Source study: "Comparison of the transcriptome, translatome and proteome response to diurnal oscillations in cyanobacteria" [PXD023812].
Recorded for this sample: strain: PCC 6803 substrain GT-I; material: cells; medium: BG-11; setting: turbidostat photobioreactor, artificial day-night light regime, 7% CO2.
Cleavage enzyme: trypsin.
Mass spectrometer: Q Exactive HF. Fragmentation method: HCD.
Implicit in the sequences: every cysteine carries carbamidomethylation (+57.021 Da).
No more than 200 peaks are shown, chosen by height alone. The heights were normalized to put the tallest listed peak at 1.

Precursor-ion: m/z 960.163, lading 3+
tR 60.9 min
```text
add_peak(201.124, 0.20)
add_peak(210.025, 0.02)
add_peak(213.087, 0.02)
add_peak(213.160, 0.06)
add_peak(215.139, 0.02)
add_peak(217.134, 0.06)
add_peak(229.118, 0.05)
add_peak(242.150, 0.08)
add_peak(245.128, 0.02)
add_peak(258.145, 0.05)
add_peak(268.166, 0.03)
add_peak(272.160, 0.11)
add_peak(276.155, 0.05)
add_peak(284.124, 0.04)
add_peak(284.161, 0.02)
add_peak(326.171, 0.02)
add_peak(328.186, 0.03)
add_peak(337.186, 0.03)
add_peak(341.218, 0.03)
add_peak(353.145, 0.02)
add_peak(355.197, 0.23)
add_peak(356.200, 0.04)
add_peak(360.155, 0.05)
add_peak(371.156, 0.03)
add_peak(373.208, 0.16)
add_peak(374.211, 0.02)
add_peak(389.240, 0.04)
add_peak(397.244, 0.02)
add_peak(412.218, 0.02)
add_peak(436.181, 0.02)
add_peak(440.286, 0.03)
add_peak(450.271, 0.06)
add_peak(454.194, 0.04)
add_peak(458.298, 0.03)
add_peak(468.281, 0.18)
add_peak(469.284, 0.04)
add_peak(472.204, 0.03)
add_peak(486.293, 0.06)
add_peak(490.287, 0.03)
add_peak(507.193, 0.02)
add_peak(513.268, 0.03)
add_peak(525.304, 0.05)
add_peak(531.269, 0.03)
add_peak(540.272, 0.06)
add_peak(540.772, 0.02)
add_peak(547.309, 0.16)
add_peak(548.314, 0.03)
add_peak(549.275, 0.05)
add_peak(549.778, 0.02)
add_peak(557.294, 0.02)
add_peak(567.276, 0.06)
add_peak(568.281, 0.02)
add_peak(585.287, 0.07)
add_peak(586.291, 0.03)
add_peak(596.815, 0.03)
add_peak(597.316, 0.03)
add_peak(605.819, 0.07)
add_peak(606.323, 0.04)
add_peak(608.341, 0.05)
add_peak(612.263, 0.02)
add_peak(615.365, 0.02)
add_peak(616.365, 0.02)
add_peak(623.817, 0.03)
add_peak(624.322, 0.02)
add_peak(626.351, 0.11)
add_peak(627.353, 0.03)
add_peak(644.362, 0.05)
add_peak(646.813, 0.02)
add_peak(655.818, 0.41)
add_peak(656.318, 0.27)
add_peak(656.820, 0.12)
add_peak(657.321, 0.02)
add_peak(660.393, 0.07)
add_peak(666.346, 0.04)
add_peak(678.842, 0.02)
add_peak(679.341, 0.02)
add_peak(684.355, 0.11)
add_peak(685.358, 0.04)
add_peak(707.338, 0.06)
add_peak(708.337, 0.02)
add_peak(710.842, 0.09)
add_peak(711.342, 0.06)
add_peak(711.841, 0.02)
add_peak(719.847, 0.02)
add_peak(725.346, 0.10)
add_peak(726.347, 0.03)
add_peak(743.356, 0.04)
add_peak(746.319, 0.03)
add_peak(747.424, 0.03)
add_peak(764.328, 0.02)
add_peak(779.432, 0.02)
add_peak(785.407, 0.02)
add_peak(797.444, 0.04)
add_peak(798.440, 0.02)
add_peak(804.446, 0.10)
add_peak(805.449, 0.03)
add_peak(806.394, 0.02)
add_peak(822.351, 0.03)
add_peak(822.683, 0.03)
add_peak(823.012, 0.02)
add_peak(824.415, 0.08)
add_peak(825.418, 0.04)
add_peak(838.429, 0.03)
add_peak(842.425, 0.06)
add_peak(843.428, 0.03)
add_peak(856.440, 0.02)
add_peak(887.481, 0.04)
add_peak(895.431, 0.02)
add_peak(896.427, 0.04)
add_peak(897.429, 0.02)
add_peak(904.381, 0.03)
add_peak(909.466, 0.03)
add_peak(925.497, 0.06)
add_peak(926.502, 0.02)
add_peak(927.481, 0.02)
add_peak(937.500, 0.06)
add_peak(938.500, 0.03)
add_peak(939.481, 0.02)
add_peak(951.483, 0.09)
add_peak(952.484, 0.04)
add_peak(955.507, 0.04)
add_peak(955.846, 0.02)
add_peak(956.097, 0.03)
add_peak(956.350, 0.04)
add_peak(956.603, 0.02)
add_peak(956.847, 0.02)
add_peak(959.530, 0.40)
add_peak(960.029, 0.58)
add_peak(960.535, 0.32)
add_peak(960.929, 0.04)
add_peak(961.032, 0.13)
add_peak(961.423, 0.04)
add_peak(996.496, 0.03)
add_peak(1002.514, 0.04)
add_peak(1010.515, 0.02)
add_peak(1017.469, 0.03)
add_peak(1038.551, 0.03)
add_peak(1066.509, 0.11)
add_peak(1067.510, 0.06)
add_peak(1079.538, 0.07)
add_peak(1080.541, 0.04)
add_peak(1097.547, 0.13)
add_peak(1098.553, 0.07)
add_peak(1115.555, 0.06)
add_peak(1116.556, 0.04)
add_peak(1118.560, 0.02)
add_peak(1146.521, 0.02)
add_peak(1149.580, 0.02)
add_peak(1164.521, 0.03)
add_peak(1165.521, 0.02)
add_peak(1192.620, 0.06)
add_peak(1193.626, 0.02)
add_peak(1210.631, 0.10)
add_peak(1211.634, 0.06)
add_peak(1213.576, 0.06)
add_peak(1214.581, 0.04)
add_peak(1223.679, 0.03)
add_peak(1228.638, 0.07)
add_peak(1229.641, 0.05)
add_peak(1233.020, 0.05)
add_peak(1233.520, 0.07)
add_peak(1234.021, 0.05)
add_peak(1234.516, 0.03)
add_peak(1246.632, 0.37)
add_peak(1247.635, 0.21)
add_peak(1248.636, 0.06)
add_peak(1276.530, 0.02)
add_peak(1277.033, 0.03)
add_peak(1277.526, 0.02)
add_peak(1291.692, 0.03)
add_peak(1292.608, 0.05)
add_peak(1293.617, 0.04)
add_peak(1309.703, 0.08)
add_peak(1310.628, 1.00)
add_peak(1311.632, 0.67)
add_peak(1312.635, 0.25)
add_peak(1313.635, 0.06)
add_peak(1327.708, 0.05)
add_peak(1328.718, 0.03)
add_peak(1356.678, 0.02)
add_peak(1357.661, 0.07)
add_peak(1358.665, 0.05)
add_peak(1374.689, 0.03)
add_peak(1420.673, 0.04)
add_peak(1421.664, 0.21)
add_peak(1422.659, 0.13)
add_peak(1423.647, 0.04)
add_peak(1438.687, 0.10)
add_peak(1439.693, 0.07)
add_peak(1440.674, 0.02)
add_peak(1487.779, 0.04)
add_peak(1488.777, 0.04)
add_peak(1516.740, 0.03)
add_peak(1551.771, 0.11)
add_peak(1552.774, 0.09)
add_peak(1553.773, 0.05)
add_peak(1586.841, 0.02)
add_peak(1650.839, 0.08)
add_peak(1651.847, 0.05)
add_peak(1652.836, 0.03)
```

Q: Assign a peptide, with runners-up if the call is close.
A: SLATIGTPDASTIVIQPFDM(ox)GSIGTIEK (near certain, 99%)

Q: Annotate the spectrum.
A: 1310.628: y12; 1311.632: y12 iso1; 655.818: y12(2+); 1246.632: y12-CH4SO; 656.318: y12(2+) iso1; 1312.635: y12 iso2; 355.197: b4-H2O; 1421.664: y13-NH3; 1247.635: y12-CH4SO iso1; 201.124: b2; 468.281: b5-H2O; 547.309: y5; 373.208: b4; 1097.547: b12-H2O; 1422.659: y13-NH3 iso1; 656.820: y12(2+) iso2; 272.160: b3; 1551.771: y14; 626.351: b7-H2O; 1066.509: y10; 804.446: y8; 1438.687: y13; 1210.631: b13-H2O; 951.483: y9; 1552.774: y14 iso1; 710.842: y13-H2O(2+); 1650.839: y15; 242.150: int IQ; 1309.703: b14-H2O; 1228.638: b13; 585.287: int PDASTI; 1439.693: y13 iso1; 660.393: y6; 1098.553: b12-H2O iso1; 1248.636: y12-CH4SO iso2; 711.342: y13-H2O(2+) iso1; 1211.634: b13-H2O iso1; 1213.576: y11; 213.160: int IV; 1115.555: b12; 1067.510: y10 iso1; 1313.635: y12 iso3; 217.134: int PF-CO; 486.293: b5; 1292.608: y12-H2O; 1229.641: b13 iso1; 1327.708: b14; 276.155: y2; 1651.847: y15 iso1; 525.304: b6-H2O; 644.362: b7; 258.145: y2-H2O; 1553.773: y14 iso2; 360.155: int PFD; 1420.673: y13-H2O; 389.240: y3; 284.124: int PDA; 1487.779: y14-CH4SO; 1002.514: y10-CH4SO; 1214.581: y11 iso1; 952.484: y9 iso1; 469.284: b5-H2O iso1; 887.481: y9-CH4SO; 1293.617: y12-H2O iso1; 1116.556: b12 iso1; 1488.777: y14-CH4SO iso1; 356.200: b4-H2O iso1; 805.449: y8 iso1; 341.218: int VIQ; 458.298: a5; 623.817: y12-CH4SO(2+); 490.287: y4; 371.156: int GTPD; 996.496: b11-H2O; 1328.718: b14 iso1; 747.424: y7; 472.204: int PDAST; 909.466: b10-H2O; 627.353: b7-H2O iso1; 838.429: b9-H2O; 586.291: int PDASTI iso1; 1374.689: y13-CH4SO; 548.314: y5 iso1; 507.193: int PFDM(ox); 215.139: int TI; 711.841: y13-H2O(2+) iso2; 624.322: y12-CH4SO(2+) iso1; 374.211: b4 iso1; 856.440: b9; 213.087: int PD; 245.128: int PF; 1149.580: y11-CH4SO; 927.481: b10; 646.813: y12-H2O(2+); 616.365: a7; 1586.841: y15-CH4SO; 719.847: y13(2+); 657.321: y12(2+) iso3

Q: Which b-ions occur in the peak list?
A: b2, b3, b4, b5, b7, b9, b10, b12, b13 and b14.

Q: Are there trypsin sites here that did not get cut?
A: None were missed.

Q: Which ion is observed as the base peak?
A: At m/z 1310.628 the ion is y12, which denotes the last 12 residues (PFDMGSIGTIEK), charge 1+.

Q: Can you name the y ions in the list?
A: y2, y3, y4, y5, y6, y7, y8, y9, y10, y11, y12, y13, y14 and y15.